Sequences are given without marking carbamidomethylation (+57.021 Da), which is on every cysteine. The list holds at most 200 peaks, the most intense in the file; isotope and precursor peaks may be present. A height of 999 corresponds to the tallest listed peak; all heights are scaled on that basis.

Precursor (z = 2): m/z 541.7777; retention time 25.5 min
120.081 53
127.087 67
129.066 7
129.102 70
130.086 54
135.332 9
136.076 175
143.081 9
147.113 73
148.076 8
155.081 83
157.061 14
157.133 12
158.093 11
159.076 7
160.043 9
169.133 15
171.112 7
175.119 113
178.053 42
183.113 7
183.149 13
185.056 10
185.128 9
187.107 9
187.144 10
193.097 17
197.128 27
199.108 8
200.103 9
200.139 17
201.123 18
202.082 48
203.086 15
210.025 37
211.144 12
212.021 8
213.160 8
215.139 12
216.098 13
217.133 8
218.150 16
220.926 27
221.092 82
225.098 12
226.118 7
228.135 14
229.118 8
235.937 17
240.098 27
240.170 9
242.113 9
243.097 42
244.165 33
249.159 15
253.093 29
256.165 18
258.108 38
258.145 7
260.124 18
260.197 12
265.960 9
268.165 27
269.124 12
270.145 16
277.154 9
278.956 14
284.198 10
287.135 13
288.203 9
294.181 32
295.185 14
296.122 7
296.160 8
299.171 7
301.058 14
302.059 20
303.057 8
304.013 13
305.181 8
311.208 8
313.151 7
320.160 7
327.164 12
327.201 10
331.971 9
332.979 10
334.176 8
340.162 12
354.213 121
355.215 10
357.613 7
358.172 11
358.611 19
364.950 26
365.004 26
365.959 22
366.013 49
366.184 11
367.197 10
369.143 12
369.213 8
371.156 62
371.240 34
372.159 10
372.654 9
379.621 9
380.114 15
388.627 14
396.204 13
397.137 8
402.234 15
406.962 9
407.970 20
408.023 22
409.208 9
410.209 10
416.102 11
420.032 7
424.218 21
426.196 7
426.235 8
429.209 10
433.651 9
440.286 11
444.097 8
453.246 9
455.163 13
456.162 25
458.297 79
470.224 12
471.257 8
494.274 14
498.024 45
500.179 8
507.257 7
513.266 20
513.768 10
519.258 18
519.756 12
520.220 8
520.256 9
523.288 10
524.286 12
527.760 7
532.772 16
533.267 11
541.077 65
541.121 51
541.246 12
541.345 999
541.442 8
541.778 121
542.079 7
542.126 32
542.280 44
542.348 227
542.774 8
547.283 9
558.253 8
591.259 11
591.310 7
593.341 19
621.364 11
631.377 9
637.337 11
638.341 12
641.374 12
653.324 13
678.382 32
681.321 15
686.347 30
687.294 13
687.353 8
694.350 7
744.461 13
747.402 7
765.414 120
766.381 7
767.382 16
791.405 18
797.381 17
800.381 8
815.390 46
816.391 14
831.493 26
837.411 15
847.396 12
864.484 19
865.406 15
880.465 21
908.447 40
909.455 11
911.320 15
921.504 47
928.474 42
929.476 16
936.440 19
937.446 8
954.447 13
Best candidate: GPLEYVPSAK, carrying a sodium ion in place of a proton (+21.982 Da) at an undetermined site
Match confidence: 90%
From protein: Major vault protein (MVP, Q14764)
Neutral mass: 1081.541 Da
Interpreted peaks: y1+ 147.113, y2+ 218.150, y3+ 305.181, y4+ 402.234, y7+ 815.390, y8+ 928.474, y9++ 513.266, b2+ 155.081, b3+ 268.165, b6+ 681.321, b8+ 865.406, b9+ 936.440, y1-H2O+ 129.102, y1-NH3+ 130.086, y2-H2O+ 200.139, y2-NH3+ 201.123, y7-H2O+ 797.381, b8-H2O+ 847.396, a2+ 127.087, a3+ 240.170, a6+ 653.324, a8+ 837.411, a9+ 908.447, precursor-H2O++ 532.772, precursor-NH3++ 533.267, precursor++ 541.778, Y immonium 136.076, y9++ iso1 513.768, precursor++ iso1 542.280, y7+ iso1 816.391, a9+ iso1 909.455, y8+ iso1 929.476, b9+ iso1 937.446

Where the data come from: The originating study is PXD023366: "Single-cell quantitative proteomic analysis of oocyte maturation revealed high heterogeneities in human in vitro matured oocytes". Biological source: Homo sapiens. Sample conditions: material: oocyte (single cell); time: metaphase II; treatment: in vitro maturation. The peptides come from proteins digested with trypsin. The fragmentation method was HCD, and the measurements were made on Q Exactive HF.